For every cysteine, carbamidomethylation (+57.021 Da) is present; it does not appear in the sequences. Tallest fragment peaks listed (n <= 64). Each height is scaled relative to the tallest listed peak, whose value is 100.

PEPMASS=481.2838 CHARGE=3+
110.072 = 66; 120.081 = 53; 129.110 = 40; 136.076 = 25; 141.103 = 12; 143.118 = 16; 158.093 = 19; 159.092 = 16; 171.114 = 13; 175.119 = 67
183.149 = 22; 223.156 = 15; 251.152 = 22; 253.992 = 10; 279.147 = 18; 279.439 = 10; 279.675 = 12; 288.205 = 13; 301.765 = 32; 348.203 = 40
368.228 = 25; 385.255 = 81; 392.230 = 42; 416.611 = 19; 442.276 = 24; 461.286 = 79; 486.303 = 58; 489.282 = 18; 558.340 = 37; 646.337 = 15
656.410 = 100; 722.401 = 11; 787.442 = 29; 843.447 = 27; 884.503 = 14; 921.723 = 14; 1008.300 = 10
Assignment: PIHLPPMGLTPLR
Match probability: 99%
Modified residues: none; Precursor error: +1.4 ppm; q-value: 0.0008; Stretches of unproven order: P1-H3
Peaks accounted for:
110.072 → immonium H
143.118 → internal GL-28
158.093 → y1-17
171.114 → internal GL
175.119 → y1
183.149 → a2
223.156 → internal IH-28
251.152 → internal IH
279.675 → b5^2+
288.205 → y2
348.203 → b3
368.228 → y3-17
385.255 → y3
461.286 → b4
486.303 → y4
558.340 → b5
656.410 → y6
787.442 → y7
843.447 → b8
884.503 → y8

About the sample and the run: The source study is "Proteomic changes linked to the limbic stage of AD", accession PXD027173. The sample under study is from Homo sapiens. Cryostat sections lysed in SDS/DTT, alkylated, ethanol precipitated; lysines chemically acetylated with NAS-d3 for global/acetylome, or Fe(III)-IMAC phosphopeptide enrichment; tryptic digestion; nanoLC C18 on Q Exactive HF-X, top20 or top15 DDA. Recorded for this sample: material: brain tissue, entorhinal cortex; clinical group: Alzheimer's disease (Braak stage III-IV); extract: NAS-d3 chemical acetylation, unenriched peptides (global proteome and acetylome). Protease: trypsin. The fragments were produced by HCD.